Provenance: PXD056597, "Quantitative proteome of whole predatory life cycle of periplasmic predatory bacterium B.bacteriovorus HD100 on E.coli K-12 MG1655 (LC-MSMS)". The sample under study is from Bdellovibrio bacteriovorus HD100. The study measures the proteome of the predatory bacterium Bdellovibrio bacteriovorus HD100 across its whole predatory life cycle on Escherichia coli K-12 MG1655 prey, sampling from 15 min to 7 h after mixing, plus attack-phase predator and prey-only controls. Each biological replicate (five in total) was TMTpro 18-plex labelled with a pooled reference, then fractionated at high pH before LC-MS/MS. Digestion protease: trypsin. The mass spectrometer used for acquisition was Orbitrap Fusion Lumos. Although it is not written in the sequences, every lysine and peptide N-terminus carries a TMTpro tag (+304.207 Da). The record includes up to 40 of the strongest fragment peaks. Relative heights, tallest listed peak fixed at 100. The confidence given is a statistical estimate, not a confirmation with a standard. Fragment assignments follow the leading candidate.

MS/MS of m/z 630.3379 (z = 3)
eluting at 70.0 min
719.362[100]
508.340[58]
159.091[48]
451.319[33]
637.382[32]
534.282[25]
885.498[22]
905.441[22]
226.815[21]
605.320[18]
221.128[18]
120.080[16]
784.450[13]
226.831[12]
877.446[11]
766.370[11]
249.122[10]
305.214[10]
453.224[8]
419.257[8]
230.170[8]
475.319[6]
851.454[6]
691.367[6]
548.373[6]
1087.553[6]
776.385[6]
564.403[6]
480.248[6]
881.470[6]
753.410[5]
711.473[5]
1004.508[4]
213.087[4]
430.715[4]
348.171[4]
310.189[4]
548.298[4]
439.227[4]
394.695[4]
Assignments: y1 at 451.319; y2 at 508.340; y3 at 637.382; y4 at 784.450; y5 at 885.498; b1 at 419.257; b2 at 534.282; b3 at 605.320; b4 at 719.362; b5 at 905.441; b6 at 1004.508; y3-H2O^2+ at 310.189; b7-H2O at 1087.553; a4 at 691.367; a5 at 877.446; int(TF-CO) at 221.128; int(TF) at 249.122; imm. F at 120.080; imm. W at 159.091; intact tag at 305.214
Best candidate: NDANWVTFEGK, probability 99%
Modified residues: only the fixed ones; Error: -3.0 ppm; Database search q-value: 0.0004; Taxon: Bdellovibrio bacteriovorus; Precursor neutral mass: 1887.992 Da; Order taken from the database: none